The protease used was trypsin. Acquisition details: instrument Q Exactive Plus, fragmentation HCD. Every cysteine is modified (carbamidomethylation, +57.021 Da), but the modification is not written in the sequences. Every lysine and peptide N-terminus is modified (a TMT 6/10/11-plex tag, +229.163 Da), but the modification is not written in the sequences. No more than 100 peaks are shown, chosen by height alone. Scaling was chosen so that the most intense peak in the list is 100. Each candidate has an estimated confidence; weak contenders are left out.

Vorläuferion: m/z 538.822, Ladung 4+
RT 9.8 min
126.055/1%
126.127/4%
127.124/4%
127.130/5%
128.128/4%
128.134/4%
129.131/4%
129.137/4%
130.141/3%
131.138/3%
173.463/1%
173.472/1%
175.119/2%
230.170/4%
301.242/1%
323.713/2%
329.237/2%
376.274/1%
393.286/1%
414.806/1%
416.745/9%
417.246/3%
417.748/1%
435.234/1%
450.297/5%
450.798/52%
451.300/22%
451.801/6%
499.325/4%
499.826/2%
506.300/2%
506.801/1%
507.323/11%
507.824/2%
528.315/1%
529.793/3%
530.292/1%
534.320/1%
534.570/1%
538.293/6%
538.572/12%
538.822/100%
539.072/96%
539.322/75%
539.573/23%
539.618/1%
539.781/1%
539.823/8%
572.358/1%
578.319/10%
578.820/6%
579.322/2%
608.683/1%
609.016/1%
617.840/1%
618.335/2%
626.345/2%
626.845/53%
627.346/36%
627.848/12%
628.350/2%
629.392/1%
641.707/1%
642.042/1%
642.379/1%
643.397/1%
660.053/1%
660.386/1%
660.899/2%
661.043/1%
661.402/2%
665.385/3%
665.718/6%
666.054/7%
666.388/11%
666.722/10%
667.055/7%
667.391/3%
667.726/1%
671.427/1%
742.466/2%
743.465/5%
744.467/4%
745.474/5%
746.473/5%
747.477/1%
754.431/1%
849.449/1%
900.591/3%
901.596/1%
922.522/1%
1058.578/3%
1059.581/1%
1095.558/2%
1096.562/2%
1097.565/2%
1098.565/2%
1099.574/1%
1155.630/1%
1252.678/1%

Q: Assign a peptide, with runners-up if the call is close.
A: VVKDPPPEGENKR
Est. probability: 99%
Other possibilities: -

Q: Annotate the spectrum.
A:
| m/z | ion |
|---|---|
| 126.127 | reporter |
| 127.124 | reporter |
| 127.130 | reporter |
| 128.128 | reporter |
| 128.134 | reporter |
| 129.131 | reporter |
| 129.137 | reporter |
| 130.141 | reporter |
| 131.138 | reporter |
| 175.119 | y1 |
| 230.170 | whole tag |
| 301.242 | a1 |
| 323.713 | y3++ |
| 329.237 | b1 |
| 393.286 | b3++ |
| 416.745 | y5++ |
| 417.246 | y5++ isotope |
| 417.748 | y5++ 2nd isotope |
| 450.798 | b4++ |
| 451.300 | b4++ isotope |
| 451.801 | b4++ 2nd isotope |
| 499.325 | b5++ |
| 499.826 | b5++ isotope |
| 529.793 | y7++ |
| 530.292 | y7++ isotope |
| 534.320 | precursor-H2O++++ |
| 534.570 | precursor-NH3++++ |
| 538.822 | precursor++++ |
| 539.072 | precursor++++ isotope |
| 539.322 | precursor++++ 2nd isotope |
| 539.573 | precursor++++ 3rd isotope |
| 572.358 | int(VKD) |
| 578.319 | y8++ |
| 578.820 | y8++ isotope |
| 579.322 | y8++ 2nd isotope |
| 608.683 | y12+++ |
| 609.016 | y12+++ isotope |
| 617.840 | y9-H2O++ |
| 618.335 | y9-NH3++ |
| 626.845 | y9++ |
| 627.346 | y9++ isotope |
| 627.848 | y9++ 2nd isotope |
| 628.350 | y9++ 3rd isotope |
| 629.392 | y3-NH3 |
| 660.053 | b12+++ |
| 660.386 | b12+++ isotope |
| 660.899 | b8++ |
| 661.402 | b8++ isotope |
| 900.591 | b4 |
| 901.596 | b4 isotope |
| 1058.578 | y7 |
| 1059.581 | y7 isotope |
| 1155.630 | y8 |
| 1252.678 | y9 |

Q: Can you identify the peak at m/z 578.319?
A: m/z 578.319 is assigned as y8++, that is, the last 8 residues (PPEGENKR), charge 2+.